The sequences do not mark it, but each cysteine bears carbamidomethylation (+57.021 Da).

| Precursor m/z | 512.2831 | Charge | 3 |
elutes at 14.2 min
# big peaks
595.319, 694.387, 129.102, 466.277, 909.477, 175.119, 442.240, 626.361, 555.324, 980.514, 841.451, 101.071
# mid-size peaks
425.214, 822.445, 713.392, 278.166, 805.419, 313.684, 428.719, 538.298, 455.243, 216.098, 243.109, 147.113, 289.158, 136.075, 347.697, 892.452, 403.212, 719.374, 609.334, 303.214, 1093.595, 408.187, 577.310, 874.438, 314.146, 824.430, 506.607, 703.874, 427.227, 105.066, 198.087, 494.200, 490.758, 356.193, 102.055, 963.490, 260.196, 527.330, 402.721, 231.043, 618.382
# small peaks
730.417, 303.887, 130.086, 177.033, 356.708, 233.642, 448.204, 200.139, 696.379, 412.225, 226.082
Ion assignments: 175.12 y1 +R; 303.21 y2 +K; 466.28 y3 +Y; 233.64 y3^2+; 595.32 y4 +E; 694.39 y5 +V; 347.70 y5^2+; 822.45 y6 +Q; 909.48 y7 +S; 455.24 y7^2+; 980.51 y8 +A; 490.76 y8^2+; 1093.60 y9 +L; 703.87 y12^2+ +ANQ; 200.14 b2 +KA; 442.24 b4 +NQ; 555.32 b5 +L; 278.17 b5^2+; 626.36 b6 +A; 313.68 b6^2+; 713.39 b7 +S; 841.45 b8 +Q; 577.31 y4-H2O; 289.16 y4-H2O^2+; 805.42 y6-NH3; 402.72 y6-H2O^2+; 403.21 y6-NH3^2+; 892.45 y7-NH3; 963.49 y8-NH3; 425.21 b4-NH3; 538.30 b5-NH3; 609.33 b6-NH3; 824.43 b8-NH3; 412.23 b8-H2O^2+; 527.33 a5; 506.61 precursor-NH3^3+; 198.09 int(SQ-H2O); 216.10 int(SQ); 243.11 int(NQ); 314.15 int(ANQ); 356.19 int(NQL); 427.23 int(ANQL); 101.07 imm. Q; 102.06 imm. E; 136.08 imm. Y
Possible sequences:
1) KANQLASQVEYKR	0.99
Elemental formula: C66H111N21O21
Mass error: +0.7 ppm
Intensity explained: 82%
Cleavages seen: 11 of 12
From protein: Nebulin-related-anchoring protein (NRAP, Q86VF7)
Protein positions: 183-195
Organism: Homo sapiens
Precursor neutral mass: 1533.827 Da

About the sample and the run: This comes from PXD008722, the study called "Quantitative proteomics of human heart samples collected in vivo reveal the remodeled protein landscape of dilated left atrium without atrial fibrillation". Sampled organism(s): Homo sapiens. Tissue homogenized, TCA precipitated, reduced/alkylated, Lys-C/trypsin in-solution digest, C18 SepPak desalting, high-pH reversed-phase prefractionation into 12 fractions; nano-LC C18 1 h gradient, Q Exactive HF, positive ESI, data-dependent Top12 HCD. The sample: material: right atrium biopsy; clinical group: mitral valve regurgitation; fraction: 6. Enzymatic digestion was performed using trypsin. Ion dissociation was performed by HCD.